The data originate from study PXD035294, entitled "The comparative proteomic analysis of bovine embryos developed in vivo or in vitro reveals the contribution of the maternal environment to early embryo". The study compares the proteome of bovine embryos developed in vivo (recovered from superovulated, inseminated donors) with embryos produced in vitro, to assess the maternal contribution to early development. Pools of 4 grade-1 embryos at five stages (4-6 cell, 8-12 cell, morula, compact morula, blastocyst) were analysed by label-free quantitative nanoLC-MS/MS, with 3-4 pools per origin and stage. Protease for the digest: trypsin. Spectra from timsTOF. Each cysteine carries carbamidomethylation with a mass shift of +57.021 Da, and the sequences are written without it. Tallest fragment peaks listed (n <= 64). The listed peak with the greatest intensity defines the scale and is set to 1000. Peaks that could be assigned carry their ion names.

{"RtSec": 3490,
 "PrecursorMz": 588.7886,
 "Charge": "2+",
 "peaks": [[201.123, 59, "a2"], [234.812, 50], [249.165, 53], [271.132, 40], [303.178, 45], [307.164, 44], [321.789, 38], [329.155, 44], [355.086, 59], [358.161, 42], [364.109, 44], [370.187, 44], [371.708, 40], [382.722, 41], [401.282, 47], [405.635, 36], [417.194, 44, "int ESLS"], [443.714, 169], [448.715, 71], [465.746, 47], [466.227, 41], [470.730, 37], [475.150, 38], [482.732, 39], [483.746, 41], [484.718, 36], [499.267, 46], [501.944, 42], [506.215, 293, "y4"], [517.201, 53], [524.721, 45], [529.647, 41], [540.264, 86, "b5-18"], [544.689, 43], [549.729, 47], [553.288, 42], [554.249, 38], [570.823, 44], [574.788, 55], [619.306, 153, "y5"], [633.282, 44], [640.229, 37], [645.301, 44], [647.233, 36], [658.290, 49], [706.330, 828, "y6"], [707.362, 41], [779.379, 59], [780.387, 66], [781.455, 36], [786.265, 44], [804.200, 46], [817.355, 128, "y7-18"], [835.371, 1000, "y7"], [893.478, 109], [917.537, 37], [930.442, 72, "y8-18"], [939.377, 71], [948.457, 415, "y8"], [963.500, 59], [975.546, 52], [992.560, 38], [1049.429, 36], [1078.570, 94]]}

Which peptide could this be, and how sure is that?
1. DLIESLSEDR: 99%

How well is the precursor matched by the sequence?
m/z (calc) = 588.7908; error = -3.7 ppm.